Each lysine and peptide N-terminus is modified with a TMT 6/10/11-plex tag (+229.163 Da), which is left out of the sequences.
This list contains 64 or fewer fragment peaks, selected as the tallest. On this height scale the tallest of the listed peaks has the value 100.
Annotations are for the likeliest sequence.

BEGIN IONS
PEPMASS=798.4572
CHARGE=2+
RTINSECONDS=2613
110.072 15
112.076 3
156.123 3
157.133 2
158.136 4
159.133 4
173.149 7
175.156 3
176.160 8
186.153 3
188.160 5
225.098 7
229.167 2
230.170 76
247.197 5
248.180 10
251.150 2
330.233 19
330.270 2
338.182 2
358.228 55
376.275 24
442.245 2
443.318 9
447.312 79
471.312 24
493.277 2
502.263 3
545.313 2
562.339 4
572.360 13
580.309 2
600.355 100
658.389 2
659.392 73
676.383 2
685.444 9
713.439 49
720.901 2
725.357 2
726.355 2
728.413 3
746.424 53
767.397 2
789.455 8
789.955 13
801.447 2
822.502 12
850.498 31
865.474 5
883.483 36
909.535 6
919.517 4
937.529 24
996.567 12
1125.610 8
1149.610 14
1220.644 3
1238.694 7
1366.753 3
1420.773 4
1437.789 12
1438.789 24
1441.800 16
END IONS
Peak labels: 376.275: y1+ +K, 447.312: y2+ +A, 562.339: y3+ +D, 659.392: y4+ +P, 746.424: y5+ +S, 883.483: y6+ +H, 442.245: y6++, 996.567: y7+ +I, 1125.610: y8+ +E, 1238.694: y9+ +L, 358.228: b1+ +Q, 471.312: b2+ +L, 600.355: b3+ +E, 713.439: b4+ +I, 850.498: b5+ +H, 937.529: b6+ +S, 1149.610: b8+ +PD, 1220.644: b9+ +A, 545.313: y3-NH3+, 728.413: y5-H2O+, 865.474: y6-H2O+, 919.517: b6-H2O+, 330.233: a1+, 443.318: a2+, 572.360: a3+, 685.444: a4+, 822.502: a5+, 909.535: a6+, 789.455: p-H2O++, 789.955: p-NH3++, 225.098: internal HS, 251.150: internal IH, 338.182: internal IHS, 493.277: internal LEIH, 110.072: immonium H, 230.170: tag ion
First choice: QLEIHSPDAK (confidence 99%)
Chemical formula: C65[13C]8H120N16[15N]2O21
Monoisotopic mass: 1594.9085 Da
Precursor error: -5.4 ppm
Protein match: Syntrophin beta 1 (SNTB1, A0A5F5PNE8)
Protein positions: 300-309
Residues whose order the peaks leave open: none

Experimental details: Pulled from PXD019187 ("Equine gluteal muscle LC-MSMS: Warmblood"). The sample material stems from Equus caballus. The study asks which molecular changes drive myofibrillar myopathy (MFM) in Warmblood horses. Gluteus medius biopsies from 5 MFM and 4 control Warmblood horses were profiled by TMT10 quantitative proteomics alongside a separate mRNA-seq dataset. Snap-frozen gluteal muscle in RIPA buffer; FASP trypsin digest; C18 desalting; TMT10 labelling, pooled; OFFGEL fractionation into 12 fractions; EASY-nLC 1200 C18 nano-LC; Q Exactive HF-X, top 20 HCD. Enzymatic digestion was performed using trypsin.